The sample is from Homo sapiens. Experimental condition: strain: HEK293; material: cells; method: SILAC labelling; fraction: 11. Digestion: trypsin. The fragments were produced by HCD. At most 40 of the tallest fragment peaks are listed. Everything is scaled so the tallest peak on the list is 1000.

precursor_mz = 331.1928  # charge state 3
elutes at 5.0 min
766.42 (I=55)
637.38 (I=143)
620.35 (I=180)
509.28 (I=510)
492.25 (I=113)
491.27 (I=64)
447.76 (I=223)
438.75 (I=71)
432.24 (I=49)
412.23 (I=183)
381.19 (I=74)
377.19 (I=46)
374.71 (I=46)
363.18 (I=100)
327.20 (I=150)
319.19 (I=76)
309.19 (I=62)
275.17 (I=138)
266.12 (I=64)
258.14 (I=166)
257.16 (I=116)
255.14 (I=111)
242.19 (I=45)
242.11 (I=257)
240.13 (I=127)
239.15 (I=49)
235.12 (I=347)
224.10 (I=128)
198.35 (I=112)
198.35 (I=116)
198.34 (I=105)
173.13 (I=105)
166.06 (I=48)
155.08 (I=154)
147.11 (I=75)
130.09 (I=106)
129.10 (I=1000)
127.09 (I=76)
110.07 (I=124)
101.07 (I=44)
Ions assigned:
- 147.11: y1+
- 275.17: y2+
- 412.23: y3+
- 509.28: y4+
- 255.14: y4++
- 637.38: y5+
- 319.19: y5++
- 447.76: y8++
- 155.08: b2+
- 242.11: b3+
- 129.10: y1-H2O+
- 130.09: y1-NH3+
- 257.16: y2-H2O+
- 258.14: y2-NH3+
- 491.27: y4-H2O+
- 492.25: y4-NH3+
- 620.35: y5-NH3+
- 438.75: y8-H2O++
- 224.10: b3-H2O+
- 127.09: a2+
- 235.12: PH internal
- 242.19: IK internal
- 266.12: HQ internal
- 363.18: PHQ internal
- 101.07: imm(Q)
- 110.07: imm(H)
Matches:
#1 PGSIKPHQK, probability 99%
PTMs: none | Calculated monoisotopic mass: 990.5611 Da | Explained intensity: 80% | Backbone bonds with an ion: 8 of 8 | Protein: Elongation factor Tu, mitochondrial (TUFM, P49411) | Position in protein: 346-354